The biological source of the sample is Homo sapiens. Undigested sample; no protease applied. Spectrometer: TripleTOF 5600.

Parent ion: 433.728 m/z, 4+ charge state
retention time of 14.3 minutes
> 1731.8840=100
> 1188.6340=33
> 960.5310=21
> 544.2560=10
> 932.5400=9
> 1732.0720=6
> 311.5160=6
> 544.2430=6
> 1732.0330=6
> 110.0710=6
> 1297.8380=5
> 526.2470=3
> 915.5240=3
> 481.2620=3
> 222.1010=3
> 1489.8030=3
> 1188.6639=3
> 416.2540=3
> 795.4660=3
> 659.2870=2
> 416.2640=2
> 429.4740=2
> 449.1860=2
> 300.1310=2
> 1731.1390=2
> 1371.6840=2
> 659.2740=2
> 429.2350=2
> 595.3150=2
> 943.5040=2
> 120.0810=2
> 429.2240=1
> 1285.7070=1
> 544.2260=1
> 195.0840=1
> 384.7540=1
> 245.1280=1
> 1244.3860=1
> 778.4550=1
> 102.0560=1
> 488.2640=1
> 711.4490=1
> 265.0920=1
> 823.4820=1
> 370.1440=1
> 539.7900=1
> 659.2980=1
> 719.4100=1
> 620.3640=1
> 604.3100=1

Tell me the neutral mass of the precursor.
1730.883 Da, where the mass equals 4 times (m/z − 1.00728).

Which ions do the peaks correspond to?
300.1310 -> y3 | 544.2560 -> y5 | 659.2740 -> y6 | 823.4820 -> b7 | 960.5310 -> b8 | 1188.6340 -> b10 | 1285.7070 -> b11 | 429.2350 -> b11(3+) | 1489.8030 -> b13 | 526.2470 -> y5-H2O | 620.3640 -> b6-NH3 | 943.5040 -> b8-NH3 | 795.4660 -> a7 | 932.5400 -> a8 | 429.2240 -> parent-H2O(4+) | 429.4740 -> parent-NH3(4+) | 1731.8840 -> parent | 110.0710 -> immonium H | 120.0810 -> immonium F

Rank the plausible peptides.
GRPRVAWHIDPFGHS
Confidence: confident